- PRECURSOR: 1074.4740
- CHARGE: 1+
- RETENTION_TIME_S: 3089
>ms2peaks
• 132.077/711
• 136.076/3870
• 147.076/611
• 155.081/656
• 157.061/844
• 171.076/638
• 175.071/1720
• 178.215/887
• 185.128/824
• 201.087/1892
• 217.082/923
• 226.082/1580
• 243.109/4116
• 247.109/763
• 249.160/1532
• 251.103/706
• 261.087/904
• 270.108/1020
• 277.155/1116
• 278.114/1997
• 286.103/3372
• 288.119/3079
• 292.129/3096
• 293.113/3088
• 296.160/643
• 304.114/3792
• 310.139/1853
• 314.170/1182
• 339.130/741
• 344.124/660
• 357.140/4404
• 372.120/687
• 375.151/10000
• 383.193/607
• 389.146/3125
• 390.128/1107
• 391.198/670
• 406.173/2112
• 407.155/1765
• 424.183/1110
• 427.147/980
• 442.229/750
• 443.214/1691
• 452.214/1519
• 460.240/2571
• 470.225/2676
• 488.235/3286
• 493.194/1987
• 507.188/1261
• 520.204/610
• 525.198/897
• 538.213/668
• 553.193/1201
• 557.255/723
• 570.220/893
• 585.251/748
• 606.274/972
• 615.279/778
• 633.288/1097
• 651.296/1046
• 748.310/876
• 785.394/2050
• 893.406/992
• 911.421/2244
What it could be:
#1 SSEALYNQY [very high]
Formula: C47H67N11O18
Calculated monoisotopic mass: 1073.4666 Da
Mass error: +0.2 ppm
Share of listed intensity explained: 49%
Protein match: KIF-binding protein (KIFBP, Q96EK5)
Protein positions: 164-172
Taxon: Homo sapiens
Explained peaks: 136.08 is Imm-Y; 147.08 is a2; 175.07 is b2; 270.11 is internal SEA-H2O; 288.12 is internal SEA; 292.13 is y2-H2O; 296.16 is internal EAL-H2O; 304.11 is b3; 310.14 is y2; 314.17 is internal EAL; 357.14 is b4-H2O; 375.15 is b4; 391.20 is internal LYN; 406.17 is y3-H2O; 424.18 is y3; 460.24 is a5; 470.23 is b5-H2O; 488.24 is b5; 570.22 is y4-NH3; 633.29 is b6-H2O; 651.30 is b6; 748.31 is b7-NH3; 893.41 is b8

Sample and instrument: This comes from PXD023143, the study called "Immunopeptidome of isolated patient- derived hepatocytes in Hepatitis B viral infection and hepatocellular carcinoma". The sample was sourced from Homo sapiens. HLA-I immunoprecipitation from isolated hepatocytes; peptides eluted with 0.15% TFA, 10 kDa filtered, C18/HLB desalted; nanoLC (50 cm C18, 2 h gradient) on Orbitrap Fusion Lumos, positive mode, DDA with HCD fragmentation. Sample conditions: extract: HLA-I bound peptides (immunoprecipitation). Digestion protocol: none (no protease). Fragmentation by HCD; spectra measured on Orbitrap Fusion Lumos.